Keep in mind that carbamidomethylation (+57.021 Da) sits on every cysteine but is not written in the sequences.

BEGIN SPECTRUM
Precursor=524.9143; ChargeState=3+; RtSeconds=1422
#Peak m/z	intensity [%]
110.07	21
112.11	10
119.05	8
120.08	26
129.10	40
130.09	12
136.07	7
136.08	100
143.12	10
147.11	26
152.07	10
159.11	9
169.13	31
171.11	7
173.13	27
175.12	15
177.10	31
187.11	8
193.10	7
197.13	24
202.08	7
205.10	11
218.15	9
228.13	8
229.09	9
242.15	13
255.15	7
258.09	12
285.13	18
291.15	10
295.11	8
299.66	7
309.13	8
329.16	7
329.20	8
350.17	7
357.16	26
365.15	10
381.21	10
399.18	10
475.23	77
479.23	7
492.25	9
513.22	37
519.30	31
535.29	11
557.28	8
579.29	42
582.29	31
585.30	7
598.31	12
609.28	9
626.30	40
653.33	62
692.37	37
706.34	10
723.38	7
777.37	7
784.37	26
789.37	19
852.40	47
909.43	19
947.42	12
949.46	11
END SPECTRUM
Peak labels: y1 +K 147.11; y2 +A 218.15; y3 +Y 381.21; y5 +SN 582.29; y6 +A 653.33; y7 +M 784.37; y8 +Y 947.42; b2 +FH 285.13; b3 +N 399.18; b4 +N 513.22; b5 +L 626.30; b6 +Y 789.37; y1-H2O 129.10; y1-NH3 130.09; b5-NH3 609.28; a5 598.31; internal SNY 365.15; internal HNNL 479.23; imm(H) 110.07; imm(F) 120.08; imm(Y) 136.08
Top hit: FHNNLYMASNYAK
Match confidence: 99%
Runners-up: none
Mods: none
Monoisotopic mass: 1571.7191 Da
Error: +1.3 ppm
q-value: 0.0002
Order not shown by the fragments: F1-H2, S9-N10

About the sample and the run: Organisms in this study: Anaerostipes caccae and Pseudoramibacter alactolyticus. Protease used: trypsin. Mass spectrometer Q Exactive, fragmentation HCD.